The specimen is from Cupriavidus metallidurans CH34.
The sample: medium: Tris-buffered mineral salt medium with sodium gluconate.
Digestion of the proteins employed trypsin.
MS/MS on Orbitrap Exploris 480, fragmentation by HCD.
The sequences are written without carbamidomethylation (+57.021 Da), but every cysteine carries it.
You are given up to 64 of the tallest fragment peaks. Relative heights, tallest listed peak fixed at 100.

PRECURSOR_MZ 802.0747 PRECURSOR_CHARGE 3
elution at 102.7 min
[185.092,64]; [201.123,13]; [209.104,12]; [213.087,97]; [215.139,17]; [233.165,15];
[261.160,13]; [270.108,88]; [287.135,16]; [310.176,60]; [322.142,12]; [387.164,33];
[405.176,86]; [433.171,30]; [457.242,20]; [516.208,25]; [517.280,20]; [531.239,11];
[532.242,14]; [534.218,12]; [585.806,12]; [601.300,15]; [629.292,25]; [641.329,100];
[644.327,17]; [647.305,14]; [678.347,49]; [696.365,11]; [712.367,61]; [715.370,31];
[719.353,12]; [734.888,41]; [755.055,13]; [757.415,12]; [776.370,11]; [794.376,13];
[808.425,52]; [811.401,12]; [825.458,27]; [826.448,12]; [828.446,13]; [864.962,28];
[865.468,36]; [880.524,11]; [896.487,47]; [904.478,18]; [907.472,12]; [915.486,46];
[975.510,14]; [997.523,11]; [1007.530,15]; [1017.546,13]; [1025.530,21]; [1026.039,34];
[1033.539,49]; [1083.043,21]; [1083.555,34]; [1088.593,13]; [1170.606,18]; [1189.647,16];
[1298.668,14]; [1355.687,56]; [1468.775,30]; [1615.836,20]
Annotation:
| m/z | ion |
|---|---|
| 310.176 | y2 +YK |
| 457.242 | y3 +F |
| 641.329 | y5 +PS |
| 712.367 | y6 +A |
| 896.487 | y8 +AI |
| 1033.539 | y9 +H |
| 517.280 | y9 2+ |
| 1170.606 | y10 +H |
| 585.806 | y10 2+ |
| 1298.668 | y12 +GA |
| 1355.687 | y13 +G |
| 678.347 | y13 2+ |
| 1468.775 | y14 +I |
| 734.888 | y14 2+ |
| 1615.836 | y15 +F |
| 808.425 | y15 2+ |
| 864.962 | y16 2+ +L |
| 915.486 | y17 2+ +T |
| 1025.530 | y19 2+ +GY |
| 1083.043 | y20 2+ +D |
| 185.092 | int(PS) |
| 209.104 | int(AH) |
| 213.087 | int(PD) |
| 215.139 | int(TL) |
| 233.165 | int(LF-CO) |
| 261.160 | int(LF) |
| 270.108 | int(PDG) |
| 322.142 | int(GYT) |
| 433.171 | int(PDGY) |
| 534.218 | int(PDGYT) |
| 647.305 | int(PDGYTL) |
| 865.468 | y16 2+ isotope |
| 1026.039 | y19 2+ isotope |
ID: AAPDGYTLFIGGAHHAIAPSFYK
How sure: 0.99
Modified residues: none | Chemical formula: C114H162N28O30 | Error: +0.5 ppm | Intensity explained: 68% | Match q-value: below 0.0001 | Protein's organism: Cupriavidus metallidurans | Order not shown by the fragments: A1-P3, G5-Y6, G12-A13, A16-I17, P19-S20, Y22-K23